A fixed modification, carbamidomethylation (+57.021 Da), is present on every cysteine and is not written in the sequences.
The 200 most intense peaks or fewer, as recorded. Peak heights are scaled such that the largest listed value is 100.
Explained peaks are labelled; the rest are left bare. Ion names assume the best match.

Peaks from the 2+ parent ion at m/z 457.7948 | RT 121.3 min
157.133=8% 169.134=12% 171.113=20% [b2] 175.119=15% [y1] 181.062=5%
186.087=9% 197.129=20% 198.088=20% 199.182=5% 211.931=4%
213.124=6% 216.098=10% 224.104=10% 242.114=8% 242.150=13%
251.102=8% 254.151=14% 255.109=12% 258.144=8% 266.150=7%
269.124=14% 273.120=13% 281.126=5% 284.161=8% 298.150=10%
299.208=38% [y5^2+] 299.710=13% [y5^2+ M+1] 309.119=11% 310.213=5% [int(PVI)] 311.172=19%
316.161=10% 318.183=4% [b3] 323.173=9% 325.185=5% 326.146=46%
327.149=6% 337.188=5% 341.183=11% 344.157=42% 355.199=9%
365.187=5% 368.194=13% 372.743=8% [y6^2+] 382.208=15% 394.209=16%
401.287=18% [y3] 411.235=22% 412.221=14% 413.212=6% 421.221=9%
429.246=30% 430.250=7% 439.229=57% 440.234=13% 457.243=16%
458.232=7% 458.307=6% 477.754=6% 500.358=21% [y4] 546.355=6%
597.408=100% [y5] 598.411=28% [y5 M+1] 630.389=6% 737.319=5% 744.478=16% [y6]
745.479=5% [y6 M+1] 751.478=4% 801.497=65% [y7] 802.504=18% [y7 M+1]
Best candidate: IGFPVILR [0.99]
PTMs: none | Calculated mass: 913.5749 Da | Mass error: +0.1 ppm | Backbone bonds with an ion: 6 of 7 | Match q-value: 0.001 | Organism: Aquifex aeolicus | Observed mass: 913.575 Da | Order taken from the database: none

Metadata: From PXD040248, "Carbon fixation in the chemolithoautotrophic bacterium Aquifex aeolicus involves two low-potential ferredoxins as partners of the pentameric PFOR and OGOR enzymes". Derived from Aquifex aeolicus. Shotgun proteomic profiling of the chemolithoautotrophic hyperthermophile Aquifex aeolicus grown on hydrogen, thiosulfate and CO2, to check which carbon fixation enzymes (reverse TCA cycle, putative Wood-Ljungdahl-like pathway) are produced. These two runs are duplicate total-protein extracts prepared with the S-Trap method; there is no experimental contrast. Sample conditions: strain: VF5; material: cells; medium: SME mineral medium with thiosulfate under H2/CO2; time: late exponential phase; extract: total protein extract (5% SDS), S-Trap digestion. Proteins were proteolysed with trypsin. Instrument: Q Exactive, HCD.